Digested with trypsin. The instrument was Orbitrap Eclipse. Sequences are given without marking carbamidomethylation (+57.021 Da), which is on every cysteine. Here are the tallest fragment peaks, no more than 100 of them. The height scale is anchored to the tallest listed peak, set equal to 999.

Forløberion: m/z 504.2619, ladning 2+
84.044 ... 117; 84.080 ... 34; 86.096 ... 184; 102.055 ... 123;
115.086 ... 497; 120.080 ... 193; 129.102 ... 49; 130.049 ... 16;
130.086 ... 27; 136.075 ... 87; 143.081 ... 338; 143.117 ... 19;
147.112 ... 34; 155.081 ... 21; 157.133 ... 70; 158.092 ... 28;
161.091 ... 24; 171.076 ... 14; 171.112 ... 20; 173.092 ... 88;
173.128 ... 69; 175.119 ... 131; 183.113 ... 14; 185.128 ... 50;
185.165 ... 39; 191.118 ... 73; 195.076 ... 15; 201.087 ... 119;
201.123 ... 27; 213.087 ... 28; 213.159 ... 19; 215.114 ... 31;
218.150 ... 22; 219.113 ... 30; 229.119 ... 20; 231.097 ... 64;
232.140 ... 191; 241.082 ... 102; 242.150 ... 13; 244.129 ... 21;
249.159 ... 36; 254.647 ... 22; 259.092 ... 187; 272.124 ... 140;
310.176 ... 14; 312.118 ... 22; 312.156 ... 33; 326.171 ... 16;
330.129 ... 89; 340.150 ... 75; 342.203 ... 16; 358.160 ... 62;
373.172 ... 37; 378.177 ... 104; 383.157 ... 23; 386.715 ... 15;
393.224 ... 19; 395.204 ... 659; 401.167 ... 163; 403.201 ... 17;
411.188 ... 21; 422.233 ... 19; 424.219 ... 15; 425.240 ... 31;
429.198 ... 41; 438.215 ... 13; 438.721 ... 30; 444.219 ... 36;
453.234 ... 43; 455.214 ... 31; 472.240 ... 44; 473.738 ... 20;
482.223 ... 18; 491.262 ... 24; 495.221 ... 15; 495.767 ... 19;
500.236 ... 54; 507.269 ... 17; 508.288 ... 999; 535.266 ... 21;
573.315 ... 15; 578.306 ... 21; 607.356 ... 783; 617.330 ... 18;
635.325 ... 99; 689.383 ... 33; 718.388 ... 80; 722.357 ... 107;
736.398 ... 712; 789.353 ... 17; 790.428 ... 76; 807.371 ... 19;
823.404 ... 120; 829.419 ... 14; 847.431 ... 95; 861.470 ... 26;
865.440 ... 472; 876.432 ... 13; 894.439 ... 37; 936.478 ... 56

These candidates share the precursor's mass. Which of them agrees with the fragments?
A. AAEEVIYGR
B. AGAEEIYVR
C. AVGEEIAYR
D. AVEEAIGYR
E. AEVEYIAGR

Choose A, AAEEVIYGR.

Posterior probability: 99%
Labelled peaks:
508.29: y4
607.36: y5
736.40: y6
395.20: y3
115.09: a2
865.44: y7
143.08: b2
232.14: y2
259.09: int EE
86.10: imm(L/I)
401.17: b4
272.12: b3
175.12: y1
102.06: imm(E)
201.09: int AE
84.04: imm(E-H2O)
378.18: y3-NH3
241.08: int EE-H2O
847.43: y7-H2O
330.13: int AEE
173.09: int AE-CO
136.08: imm(Y)
718.39: y6-H2O
340.15: int EEV-H2O
231.10: int EE-CO
358.16: int EEV
936.48: y8
500.24: b5
472.24: a5
429.20: int AEEV
185.17: int VI-CO
373.17: a4
215.11: y2-NH3
158.09: y1-NH3
201.12: int EV-CO
491.26: y4-NH3
383.16: b4-H2O
312.12: int AEE-H2O
254.65: y4++
244.13: a3
229.12: int EV
213.16: int VI
482.22: b5-H2O
342.20: int EVI
424.22: y7-H2O++